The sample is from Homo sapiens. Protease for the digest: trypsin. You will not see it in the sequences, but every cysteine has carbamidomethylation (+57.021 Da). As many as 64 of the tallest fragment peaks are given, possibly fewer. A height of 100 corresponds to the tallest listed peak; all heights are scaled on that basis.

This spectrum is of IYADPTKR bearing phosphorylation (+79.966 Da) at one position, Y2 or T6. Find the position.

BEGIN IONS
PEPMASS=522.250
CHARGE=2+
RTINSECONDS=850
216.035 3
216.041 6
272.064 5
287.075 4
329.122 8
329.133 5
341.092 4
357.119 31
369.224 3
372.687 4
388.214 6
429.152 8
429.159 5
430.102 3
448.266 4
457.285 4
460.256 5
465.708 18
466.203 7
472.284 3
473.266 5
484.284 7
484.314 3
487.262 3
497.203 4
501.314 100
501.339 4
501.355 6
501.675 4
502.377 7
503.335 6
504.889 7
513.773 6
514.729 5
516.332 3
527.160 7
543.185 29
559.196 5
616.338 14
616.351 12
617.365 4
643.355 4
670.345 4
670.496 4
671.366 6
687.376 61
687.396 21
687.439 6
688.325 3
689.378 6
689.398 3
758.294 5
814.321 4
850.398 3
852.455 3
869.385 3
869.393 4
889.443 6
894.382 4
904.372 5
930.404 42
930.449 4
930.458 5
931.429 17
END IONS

The position is Y2, as in IY(ph)ADPTKR. Compatible with b2 at 357.119, y4 at 501.314 and y6 at 687.376: Y2. Not compatible: T6.

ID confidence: 0.99
Fragment ions: 501.314 = y4, 616.338 = y5, 687.376 = y6, 930.404 = y7, 465.708 = y7++, 357.119 = b2, 543.185 = b4, 869.385 = b7, 484.284 = y4-NH3, 670.345 = y6-NH3, 329.122 = a2, 473.266 = p-H3PO4++, 430.102 = internal Y(ph)AD, 216.041 = imm Y(ph)